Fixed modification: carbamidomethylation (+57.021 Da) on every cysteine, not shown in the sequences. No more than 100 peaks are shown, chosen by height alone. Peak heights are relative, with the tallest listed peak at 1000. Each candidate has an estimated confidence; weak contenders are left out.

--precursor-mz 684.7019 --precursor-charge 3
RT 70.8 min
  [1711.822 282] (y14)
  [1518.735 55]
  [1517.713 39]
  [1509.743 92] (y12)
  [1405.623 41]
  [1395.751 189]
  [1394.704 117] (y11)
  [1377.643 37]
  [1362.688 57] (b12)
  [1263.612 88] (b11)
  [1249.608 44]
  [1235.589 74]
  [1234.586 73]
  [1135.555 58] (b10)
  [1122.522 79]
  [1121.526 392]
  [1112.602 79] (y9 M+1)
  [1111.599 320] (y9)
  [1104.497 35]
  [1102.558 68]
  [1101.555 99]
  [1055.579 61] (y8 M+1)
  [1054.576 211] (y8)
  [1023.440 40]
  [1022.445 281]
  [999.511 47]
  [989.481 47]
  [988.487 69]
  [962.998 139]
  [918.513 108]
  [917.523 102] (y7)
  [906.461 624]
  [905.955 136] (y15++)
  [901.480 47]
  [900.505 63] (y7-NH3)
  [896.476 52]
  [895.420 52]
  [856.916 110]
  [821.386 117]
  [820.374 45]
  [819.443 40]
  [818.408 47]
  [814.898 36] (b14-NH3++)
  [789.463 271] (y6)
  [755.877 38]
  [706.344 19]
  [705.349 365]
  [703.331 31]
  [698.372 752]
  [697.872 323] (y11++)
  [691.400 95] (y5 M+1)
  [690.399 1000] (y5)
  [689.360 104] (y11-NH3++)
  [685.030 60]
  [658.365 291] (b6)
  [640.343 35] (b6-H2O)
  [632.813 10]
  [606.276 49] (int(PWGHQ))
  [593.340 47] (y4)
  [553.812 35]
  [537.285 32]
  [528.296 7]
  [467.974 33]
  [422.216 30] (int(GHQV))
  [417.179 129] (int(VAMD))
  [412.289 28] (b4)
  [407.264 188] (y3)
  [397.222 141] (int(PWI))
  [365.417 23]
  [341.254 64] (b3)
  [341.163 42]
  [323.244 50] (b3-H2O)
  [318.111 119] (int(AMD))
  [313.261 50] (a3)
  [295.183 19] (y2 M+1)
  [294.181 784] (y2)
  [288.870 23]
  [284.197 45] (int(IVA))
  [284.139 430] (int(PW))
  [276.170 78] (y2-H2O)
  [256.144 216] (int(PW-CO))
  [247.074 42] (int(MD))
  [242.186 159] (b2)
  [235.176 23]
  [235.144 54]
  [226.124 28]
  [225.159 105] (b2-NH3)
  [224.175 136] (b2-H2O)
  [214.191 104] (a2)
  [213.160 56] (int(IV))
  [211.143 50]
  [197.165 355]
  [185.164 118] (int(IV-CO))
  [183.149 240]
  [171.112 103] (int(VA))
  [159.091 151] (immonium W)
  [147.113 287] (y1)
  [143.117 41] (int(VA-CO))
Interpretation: KIVAMDPWGHQVPWIFK 0.99
Modifications: none; Calculated mass: 2051.0815 Da; Mass error: +1.1 ppm; Intensity explained: 59%; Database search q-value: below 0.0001; Protein match: GTP cyclohydrolase II (SMACR_07018, A0A8S8ZCW7); Protein positions: 188-204; Order not fixed by the main ion series: K1-I2, P7-W8

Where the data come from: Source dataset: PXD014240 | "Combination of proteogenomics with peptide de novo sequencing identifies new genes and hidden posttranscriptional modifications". Source organism: Sordaria macrospora. Conditions of this sample: strain: R19027 (wild type); genotype: wild type; genome: PRJNA391581; material: mycelium; time: 7 days; medium: BMM liquid medium; method: trypsin digestion, pH 8. The proteins were cleaved with trypsin.